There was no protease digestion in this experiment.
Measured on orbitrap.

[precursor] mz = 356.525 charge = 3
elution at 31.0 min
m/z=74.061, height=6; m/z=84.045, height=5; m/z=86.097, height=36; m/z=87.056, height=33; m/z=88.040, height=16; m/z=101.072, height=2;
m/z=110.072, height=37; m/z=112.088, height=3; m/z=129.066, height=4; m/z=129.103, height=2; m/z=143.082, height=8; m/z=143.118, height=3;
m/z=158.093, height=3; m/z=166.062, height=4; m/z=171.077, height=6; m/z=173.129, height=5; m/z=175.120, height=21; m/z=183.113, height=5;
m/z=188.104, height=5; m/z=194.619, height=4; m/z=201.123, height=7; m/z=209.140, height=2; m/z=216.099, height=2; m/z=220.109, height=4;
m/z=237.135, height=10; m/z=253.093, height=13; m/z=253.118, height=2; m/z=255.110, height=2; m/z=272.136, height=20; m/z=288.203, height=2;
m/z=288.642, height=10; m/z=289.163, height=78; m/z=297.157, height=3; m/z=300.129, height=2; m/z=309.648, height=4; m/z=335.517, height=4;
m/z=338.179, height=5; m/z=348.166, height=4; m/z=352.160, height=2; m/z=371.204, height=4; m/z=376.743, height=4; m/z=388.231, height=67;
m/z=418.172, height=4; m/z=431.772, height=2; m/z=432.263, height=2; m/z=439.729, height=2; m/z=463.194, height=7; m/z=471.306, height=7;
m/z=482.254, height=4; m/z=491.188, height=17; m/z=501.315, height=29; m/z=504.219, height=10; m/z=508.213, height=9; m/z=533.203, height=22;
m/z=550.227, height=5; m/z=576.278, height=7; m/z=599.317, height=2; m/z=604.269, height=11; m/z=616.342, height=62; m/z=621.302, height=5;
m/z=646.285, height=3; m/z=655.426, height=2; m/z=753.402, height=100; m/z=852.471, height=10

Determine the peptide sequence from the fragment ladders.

Precursor neutral mass is 1066.553 Da (m/z 356.525, charge state 3+).

y ladder, starting at 19.018 for water plus a proton, read from the C-terminus:
y1 175.120: +156.102 = R
y2 289.163: +114.043 = N
y3 388.231: +99.068 = V
y4 501.315: +113.084 = L/I
y5 616.342: +115.027 = D
y6 753.402: +137.060 = H
y7 852.471: +99.069 = V
Difference between MH+ and the last y ion: 215.09 = a mass that would fit N + T, or Q + S

Putting the steps together: {215.09}VHDLVNR. This is not a full sequence. Leu and Ile weigh the same, so both are written L.

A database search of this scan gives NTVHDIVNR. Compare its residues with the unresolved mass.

215.09 = NT (calculated 215.091)
Total: 1066.552 Da calculated, 1066.553 Da from the precursor.

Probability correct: 99%
Peak identities: 175.120 y1 +R, 289.163 y2 +N, 388.231 y3 +V, 194.619 y3++, 501.315 y4 +I, 616.342 y5 +D, 753.402 y6 +H, 852.471 y7 +V, 216.099 b2 +NT, 158.093 y1-NH3, 272.136 y2-NH3, 371.204 y3-NH3, 599.317 y5-NH3, 297.157 b3-H2O, 550.227 b5-NH3, 87.056 a1, 188.104 a2, 173.129 int(TV-CO), 183.113 int(TV-H2O), 201.123 int(TV), 209.140 int(VH-CO), 237.135 int(VH), 253.093 int(HD), 352.160 int(VHD), 74.061 Imm-T, 86.097 Imm-L/I, 88.040 Imm-D, 110.072 Imm-H, 112.088 Imm-R-NH3